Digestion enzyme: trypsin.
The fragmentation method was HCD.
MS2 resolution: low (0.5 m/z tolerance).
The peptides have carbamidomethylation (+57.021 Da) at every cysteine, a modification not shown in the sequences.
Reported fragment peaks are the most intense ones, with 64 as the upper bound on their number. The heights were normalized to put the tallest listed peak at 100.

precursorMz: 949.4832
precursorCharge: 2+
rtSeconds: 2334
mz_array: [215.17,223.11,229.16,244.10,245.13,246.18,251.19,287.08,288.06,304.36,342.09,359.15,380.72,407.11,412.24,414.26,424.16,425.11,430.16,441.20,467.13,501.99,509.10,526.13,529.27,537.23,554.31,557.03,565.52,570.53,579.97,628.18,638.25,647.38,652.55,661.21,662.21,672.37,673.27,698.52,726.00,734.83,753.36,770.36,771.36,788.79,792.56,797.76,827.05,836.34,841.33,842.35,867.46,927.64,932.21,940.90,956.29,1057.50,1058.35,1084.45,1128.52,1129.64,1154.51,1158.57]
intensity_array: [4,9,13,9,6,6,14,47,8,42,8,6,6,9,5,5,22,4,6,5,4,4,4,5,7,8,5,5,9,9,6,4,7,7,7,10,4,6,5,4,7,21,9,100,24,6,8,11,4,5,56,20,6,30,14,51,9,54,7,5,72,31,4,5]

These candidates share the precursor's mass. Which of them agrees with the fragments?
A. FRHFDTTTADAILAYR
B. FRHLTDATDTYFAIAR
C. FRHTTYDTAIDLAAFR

FRHLTDATDTYFAIAR, listed as B. Matched b and y ions per candidate: 3 for A, 19 for B and 7 for C.

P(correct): 99%
Ions assigned: y2-NH3+ 229.16 | b2-NH3+ 287.08 | y3-NH3+ 342.09 | y3+ 359.15 | y4-H2O+ 412.24 | b3-NH3+ 424.16 | b3-NH3+ 13C 425.11 | y4+ 430.16 | b3+ 441.20 | b4-NH3+ 537.23 | b4+ 554.31 | b5-NH3+ 638.25 | b11++ 661.21 | b12++ 734.83 | b6-NH3+ 753.36 | b6+ 770.36 | b6+ 13C 771.36 | y14++ 797.76 | y7+ or b7+ 841.33 | prec-H2O++ 940.90 | y8+ 956.29 | y9+ 1057.50 | y9+ 13C 1058.35 | y10+ 1128.52 | y10+ 13C 1129.64 | b10+ 1158.57